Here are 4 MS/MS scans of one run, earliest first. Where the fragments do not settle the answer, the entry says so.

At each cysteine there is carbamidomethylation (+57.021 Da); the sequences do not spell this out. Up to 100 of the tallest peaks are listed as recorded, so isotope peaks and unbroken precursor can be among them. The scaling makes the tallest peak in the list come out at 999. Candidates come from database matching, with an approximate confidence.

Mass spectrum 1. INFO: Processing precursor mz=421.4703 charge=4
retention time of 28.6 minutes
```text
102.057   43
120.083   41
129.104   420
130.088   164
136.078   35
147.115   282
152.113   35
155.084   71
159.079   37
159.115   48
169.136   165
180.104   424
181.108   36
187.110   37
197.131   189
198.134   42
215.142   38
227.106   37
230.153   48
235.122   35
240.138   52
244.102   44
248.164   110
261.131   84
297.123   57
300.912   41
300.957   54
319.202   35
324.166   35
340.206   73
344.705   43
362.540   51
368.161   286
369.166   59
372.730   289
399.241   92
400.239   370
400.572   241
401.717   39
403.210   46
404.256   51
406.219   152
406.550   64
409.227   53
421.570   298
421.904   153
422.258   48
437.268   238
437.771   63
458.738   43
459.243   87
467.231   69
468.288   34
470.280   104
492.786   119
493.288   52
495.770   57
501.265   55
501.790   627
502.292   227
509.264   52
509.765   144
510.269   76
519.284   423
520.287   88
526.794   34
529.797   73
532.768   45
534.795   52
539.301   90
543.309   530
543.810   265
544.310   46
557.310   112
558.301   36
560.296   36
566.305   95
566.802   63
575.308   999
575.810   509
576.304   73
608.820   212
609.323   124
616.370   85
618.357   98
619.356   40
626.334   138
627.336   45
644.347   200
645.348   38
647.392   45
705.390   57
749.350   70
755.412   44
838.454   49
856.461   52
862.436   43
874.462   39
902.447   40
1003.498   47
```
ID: QAD(-h2o)AVPEKISDEDRK, 35%
Annotation: y1 +K = 147.12 | y2^2 +R = 152.11 | y6 = 749.35 | y7 +I = 862.44 | y8^2 +K = 495.77 | y9^2 +E = 560.30 | y10^2 +P = 608.82 | y10^3 = 406.22 | b3 +QAD(-h2o) = 297.12 | b4 +A = 368.16 | b5 +V = 467.23 | y1-18 = 129.10 | y1-17 = 130.09 | y3-18 = 400.24 | b9-17^2 = 459.24 | Imm-E = 102.06 | b4+i = 369.17 | y10^3+i = 406.55 | y10^2+i = 609.32

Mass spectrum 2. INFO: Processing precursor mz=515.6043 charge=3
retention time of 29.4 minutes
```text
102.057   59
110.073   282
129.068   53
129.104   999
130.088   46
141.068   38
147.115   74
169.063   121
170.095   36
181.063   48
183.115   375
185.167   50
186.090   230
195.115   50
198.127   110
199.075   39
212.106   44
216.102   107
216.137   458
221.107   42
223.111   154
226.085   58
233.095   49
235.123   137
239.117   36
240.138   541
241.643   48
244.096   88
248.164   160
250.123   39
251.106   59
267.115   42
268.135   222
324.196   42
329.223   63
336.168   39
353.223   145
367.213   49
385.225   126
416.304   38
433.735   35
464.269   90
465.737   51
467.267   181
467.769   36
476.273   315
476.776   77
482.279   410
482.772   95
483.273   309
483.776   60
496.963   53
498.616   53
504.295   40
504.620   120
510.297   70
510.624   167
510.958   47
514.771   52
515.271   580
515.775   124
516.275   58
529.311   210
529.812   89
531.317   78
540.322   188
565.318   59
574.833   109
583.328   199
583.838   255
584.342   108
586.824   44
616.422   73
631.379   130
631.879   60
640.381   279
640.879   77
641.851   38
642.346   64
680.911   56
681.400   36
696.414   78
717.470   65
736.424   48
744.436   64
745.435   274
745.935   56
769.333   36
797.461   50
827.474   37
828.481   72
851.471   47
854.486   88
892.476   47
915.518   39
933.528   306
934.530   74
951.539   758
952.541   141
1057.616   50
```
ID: NEQDPNETTVLRK via the M+1 peak, 90%
Annotation: y1 +K = 147.12 | y3 +LR = 416.30 | y5 +TV = 616.42 | y6 +T = 717.47 | y9 +PNE = 1057.62 | y9^2 = 529.31 | y10^2 +D = 586.82 | b2 +NE = 244.10 | y1-18 = 129.10 | y1-17 = 130.09 | y11-18^2 = 641.85 | y11-17^2 = 642.35 | b2-18 = 226.09 | a2 = 216.10 | p^3 = 515.27 | Imm-E = 102.06 | y9^2+i = 529.81

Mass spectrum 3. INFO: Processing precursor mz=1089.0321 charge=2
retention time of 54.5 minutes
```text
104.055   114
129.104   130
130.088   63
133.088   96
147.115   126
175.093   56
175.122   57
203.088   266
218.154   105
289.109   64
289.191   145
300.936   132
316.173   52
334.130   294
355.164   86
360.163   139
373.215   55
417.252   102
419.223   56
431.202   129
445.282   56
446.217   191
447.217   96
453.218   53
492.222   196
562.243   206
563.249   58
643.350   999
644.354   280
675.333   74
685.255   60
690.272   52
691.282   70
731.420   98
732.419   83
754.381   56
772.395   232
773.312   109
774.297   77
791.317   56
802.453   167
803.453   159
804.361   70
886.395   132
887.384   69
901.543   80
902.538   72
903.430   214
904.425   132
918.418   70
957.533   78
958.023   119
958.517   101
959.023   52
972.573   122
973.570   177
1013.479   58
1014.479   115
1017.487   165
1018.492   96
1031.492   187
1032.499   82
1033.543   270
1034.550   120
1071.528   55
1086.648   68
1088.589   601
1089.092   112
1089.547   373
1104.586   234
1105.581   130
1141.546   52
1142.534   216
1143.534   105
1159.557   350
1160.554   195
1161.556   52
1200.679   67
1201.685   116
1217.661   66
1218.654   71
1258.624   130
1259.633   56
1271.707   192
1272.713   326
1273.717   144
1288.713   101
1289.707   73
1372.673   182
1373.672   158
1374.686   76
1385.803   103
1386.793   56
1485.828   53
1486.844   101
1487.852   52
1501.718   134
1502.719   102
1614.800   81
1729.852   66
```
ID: MAMLDLENVQQMEPEQAAK via the M+1 peak, 90%
Annotation: y1 +K = 147.12 | y2 +A = 218.15 | y3 +A = 289.19 | y4 +Q = 417.25 | y6 +PE = 643.35 | y7 +E = 772.40 | y8 +M = 903.43 | y9 +Q = 1031.49 | y10 +Q = 1159.56 | y11 +V = 1258.62 | y12 +N = 1372.67 | y13 +E = 1501.72 | y14 +L = 1614.80 | b2 +MA = 203.09 | b3 +M = 334.13 | b5 +LD = 562.24 | b6 +L = 675.33 | b8 +EN = 918.42 | b9 +V = 1017.49 | y1-18 = 129.10 | y1-17 = 130.09 | y7-18 = 754.38 | y9-18 = 1013.48 | y10-18 = 1141.55 | y10-17 = 1142.53 | y18-17^2 = 1014.48 | a2 = 175.09 | internal-AML = 316.17 | internal-PEQ = 355.16 | internal-MLD = 360.16 | internal-AMLD = 431.20 | Imm-M = 104.06 | b5+i = 563.25 | y6+i = 644.35 | b9+i = 1018.49 | y9+i = 1032.50 | y10-17+i = 1143.53 | y10+i = 1160.55 | y10+2i = 1161.56 | y11+i = 1259.63 | y12+i = 1373.67 | y12+2i = 1374.69 | y13+i = 1502.72

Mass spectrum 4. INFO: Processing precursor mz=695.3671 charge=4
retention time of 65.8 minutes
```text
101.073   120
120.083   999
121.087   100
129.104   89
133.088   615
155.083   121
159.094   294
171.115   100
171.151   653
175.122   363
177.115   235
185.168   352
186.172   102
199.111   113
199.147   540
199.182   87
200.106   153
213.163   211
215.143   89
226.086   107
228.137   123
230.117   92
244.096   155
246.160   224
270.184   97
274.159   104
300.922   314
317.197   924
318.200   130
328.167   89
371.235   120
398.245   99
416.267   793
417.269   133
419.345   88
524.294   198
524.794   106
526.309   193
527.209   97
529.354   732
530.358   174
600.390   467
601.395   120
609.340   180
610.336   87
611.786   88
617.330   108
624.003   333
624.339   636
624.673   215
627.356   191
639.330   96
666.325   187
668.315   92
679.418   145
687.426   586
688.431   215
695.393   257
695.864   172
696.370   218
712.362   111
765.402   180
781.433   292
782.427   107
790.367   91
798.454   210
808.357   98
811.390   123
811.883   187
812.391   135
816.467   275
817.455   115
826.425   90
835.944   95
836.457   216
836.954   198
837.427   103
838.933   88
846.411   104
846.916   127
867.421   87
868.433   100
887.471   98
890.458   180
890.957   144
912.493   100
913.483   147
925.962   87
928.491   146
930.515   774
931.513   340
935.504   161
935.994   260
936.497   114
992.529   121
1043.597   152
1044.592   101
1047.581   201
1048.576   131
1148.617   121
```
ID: VVAQQTPGFAGADLENLLNESALVAAR plus an aluminium ion in place of three protons (+23.958 Da), site not determined, 90%
Annotation: y1 +R = 175.12 | y2 +A = 246.16 | y3 +A = 317.20 | y4 +V = 416.27 | y5 +L = 529.35 | y6 +A = 600.39 | y7 +S = 687.43 | y8 +E = 816.47 | y9 +N = 930.52 | y10 +L = 1043.60 | y15^2 = 826.43 | y17^2 +GA = 890.46 | b2 +VV = 199.15 | b3 +A = 270.18 | b4 +Q = 398.25 | b5 +Q = 526.31 | b6 +T = 627.36 | b8 +PG = 781.43 | b9 +F = 928.49 | y8-18 = 798.45 | y9-18 = 912.49 | y9-17 = 913.48 | b6-18 = 609.34 | a2 = 171.15 | internal-PG = 155.08 | internal-VA = 171.12 | internal-LV-28 = 185.17 | internal-TP = 199.11 | internal-AQ = 200.11 | internal-LV = 213.16 | internal-EN-18 = 226.09 | internal-NL = 228.14 | internal-QT = 230.12 | internal-EN = 244.10 | internal-AQQ = 328.17 | internal-SALV = 371.24 | Imm-Q = 101.07 | Imm-F = 120.08 | Imm-F+i = 121.09 | internal-LV-28+i = 186.17 | y3+i = 318.20 | y4+i = 417.27 | y5+i = 530.36 | y6+i = 601.40 | y7+i = 688.43 | y17^2+i = 890.96 | y9+i = 931.51 | y10+i = 1044.59

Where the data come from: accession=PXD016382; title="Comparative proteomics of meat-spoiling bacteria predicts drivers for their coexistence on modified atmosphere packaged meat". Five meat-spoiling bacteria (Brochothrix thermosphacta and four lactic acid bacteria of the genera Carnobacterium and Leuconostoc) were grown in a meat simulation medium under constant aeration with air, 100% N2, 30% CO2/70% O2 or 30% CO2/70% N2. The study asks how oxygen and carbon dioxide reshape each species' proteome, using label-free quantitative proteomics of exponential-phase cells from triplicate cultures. Sample conditions: material: bacterial cells; medium: meat simulation medium; time: exponential growth phase. Protein digestion was performed with trypsin. Acquisition details: instrument Q Exactive HF-X, fragmentation HCD.